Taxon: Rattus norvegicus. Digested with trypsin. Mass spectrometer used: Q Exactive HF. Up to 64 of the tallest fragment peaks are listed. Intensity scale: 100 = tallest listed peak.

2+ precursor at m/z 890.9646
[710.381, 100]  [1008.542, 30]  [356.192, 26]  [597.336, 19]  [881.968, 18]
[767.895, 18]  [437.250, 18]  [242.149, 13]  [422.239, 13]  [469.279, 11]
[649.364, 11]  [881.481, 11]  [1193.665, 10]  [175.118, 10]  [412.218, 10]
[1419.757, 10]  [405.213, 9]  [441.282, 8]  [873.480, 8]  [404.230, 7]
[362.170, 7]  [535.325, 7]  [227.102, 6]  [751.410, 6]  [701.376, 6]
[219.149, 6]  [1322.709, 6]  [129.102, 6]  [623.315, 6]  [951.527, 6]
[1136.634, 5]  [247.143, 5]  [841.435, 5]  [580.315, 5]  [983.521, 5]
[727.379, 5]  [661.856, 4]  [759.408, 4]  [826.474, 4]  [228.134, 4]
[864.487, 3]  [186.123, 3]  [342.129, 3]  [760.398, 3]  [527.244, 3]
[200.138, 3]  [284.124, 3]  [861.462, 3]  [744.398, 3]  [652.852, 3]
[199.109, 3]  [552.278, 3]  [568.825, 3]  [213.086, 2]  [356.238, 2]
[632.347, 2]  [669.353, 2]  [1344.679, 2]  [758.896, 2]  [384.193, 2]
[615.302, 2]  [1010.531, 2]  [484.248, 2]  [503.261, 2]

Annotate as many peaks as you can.
175.118 (y(1) +R), 437.250 (y(3) +YV), 552.278 (y(4) +D), 623.315 (y(5) +A), 751.410 (y(6) +K), 864.487 (y(7) +L), 951.527 (y(8) +S), 1008.542 (y(9) +G), 1136.634 (y(10) +K), 568.825 (y(10)^2), 1193.665 (y(11) +G), 597.336 (y(11)^2), 1322.709 (y(12) +E), 661.856 (y(12)^2), 1419.757 (y(13) +P), 710.381 (y(13)^2), 767.895 (y(14)^2 +D), 841.435 (y(15)^2 +F), 247.143 (b(2) +VF), 362.170 (b(3) +D), 1344.679 (b(13)), 652.852 (y(12)-H2O^2), 701.376 (y(13)-H2O^2), 758.896 (y(14)-H2O^2), 219.149 (a(2)), 881.968 (prec-H2O^2), 186.123 (GK internal), 199.109 (PE-CO internal), 200.138 (KA internal), 213.086 (DP internal), 227.102 (PE internal), 284.124 (PEG internal), 342.129 (DPE internal), 412.218 (PEGK internal)

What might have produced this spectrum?
VFDPEGKGSLKADYVR (prob. 99%)

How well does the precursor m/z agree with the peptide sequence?
By calculation the m/z is 890.9651, which means an error of -0.5 ppm.

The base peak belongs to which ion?
m/z 710.381 is due to y(13)^2, that is, the last 13 residues (PEGKGSLKADYVR), charge 2+.